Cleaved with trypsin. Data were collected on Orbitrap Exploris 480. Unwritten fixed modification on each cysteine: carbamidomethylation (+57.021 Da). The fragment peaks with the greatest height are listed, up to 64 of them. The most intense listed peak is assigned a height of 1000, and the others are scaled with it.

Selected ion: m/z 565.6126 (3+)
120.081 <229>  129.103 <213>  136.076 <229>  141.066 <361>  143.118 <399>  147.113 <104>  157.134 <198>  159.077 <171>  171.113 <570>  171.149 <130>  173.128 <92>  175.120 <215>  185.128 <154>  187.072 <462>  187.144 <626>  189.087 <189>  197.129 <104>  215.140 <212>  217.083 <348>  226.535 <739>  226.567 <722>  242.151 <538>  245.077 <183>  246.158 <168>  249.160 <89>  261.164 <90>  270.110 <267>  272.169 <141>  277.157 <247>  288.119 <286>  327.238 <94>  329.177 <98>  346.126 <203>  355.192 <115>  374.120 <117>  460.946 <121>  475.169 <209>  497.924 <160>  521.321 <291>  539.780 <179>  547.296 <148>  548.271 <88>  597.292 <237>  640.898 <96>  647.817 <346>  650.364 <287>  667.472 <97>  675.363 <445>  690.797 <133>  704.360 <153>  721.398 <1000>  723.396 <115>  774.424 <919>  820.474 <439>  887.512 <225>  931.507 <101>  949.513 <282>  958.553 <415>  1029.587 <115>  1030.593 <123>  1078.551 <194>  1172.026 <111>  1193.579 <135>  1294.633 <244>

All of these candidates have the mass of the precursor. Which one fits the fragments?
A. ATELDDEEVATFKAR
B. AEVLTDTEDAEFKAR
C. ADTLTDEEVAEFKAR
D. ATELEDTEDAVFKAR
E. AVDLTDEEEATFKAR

C, i.e. ADTLTDEEVAEFKAR. Matched b and y ions per candidate: 4 for A, 6 for B, 17 for C, 4 for D and 5 for E.

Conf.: very high, 99%
Assigned peaks: {"y1 +R": 175.12, "y2 +A": 246.16, "y4 +FK": 521.32, "y4++": 261.16, "y5 +E": 650.36, "y6 +A": 721.40, "y7 +V": 820.47, "y8 +E": 949.51, "y9 +E": 1078.55, "y9++": 539.78, "y10 +D": 1193.58, "y10++": 597.29, "y11 +T": 1294.63, "y11++": 647.82, "y12++ +L": 704.36, "b2 +AD": 187.07, "b3 +T": 288.12, "y8-H2O": 931.51, "b3-H2O": 270.11, "a2": 159.08, "TDE internal": 346.13, "DEE internal": 374.12, "TDEE internal": 475.17, "F immonium": 120.08}
Looks chimeric with: VAAIVQQFPR [z=2] - b2 171.11, b3 242.15, y4 547.30, y5 675.36, y6 774.42, y7 887.51, y8 958.55, y9 1029.59